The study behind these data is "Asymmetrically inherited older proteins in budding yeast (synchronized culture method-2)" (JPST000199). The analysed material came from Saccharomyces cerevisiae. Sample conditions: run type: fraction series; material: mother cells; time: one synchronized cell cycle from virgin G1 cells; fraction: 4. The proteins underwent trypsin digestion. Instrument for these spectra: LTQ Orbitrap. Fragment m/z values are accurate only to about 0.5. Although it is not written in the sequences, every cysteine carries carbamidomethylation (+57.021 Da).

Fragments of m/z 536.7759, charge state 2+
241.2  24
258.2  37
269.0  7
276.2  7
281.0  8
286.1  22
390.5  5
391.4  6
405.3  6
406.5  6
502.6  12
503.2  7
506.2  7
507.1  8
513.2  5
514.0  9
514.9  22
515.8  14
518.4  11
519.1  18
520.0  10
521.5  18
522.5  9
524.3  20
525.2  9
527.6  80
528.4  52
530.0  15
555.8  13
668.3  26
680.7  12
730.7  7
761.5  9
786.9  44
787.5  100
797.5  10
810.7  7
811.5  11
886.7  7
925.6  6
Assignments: -
Suggested sequence: unassigned